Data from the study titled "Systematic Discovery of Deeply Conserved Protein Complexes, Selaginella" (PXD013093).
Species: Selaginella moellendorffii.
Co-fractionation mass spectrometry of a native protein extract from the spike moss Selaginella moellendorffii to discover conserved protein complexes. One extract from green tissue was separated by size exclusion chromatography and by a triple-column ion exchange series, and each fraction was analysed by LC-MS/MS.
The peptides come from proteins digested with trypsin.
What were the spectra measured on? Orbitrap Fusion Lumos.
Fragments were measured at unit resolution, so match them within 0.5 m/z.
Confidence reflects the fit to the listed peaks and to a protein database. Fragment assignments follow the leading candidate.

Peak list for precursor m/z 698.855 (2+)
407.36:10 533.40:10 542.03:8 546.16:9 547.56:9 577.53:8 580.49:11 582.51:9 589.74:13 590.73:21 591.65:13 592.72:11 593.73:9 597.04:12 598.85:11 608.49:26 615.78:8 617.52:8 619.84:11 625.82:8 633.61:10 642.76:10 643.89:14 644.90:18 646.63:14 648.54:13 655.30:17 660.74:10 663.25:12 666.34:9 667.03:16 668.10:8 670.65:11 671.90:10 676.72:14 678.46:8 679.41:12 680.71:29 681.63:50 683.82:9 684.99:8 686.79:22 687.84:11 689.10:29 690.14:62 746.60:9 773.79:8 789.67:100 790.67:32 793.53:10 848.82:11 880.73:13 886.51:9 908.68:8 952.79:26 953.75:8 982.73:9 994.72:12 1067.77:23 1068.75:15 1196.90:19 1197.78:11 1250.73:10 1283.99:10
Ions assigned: 407.36: y3, 577.53: y5, 789.67: y7, 952.79: y8, 1067.77: y9, 1196.90: y10, 608.49: b5, 1250.73: b11, 580.49: a5, 690.14: precursor-H2O^2, 790.67: y7 isotope, 953.75: y8 isotope, 1068.75: y9 isotope, 1197.78: y10 isotope
Leading candidate: LSEDYPDAVFLK
Reliability: 99%
Molecular formula: C65H97N13O21
Matched intensity: 36%
Bonds covered: 7 of 11
Protein match: Thioredoxin domain-containing protein (SELMODRAFT_94818, D8RJH9)
Position in protein: 23-34
Organism: Selaginella moellendorffii
Observed mass: 1395.695 Da
Residues whose order the peaks leave open: L1-S2, P6-D7, A8-V9, F10-L11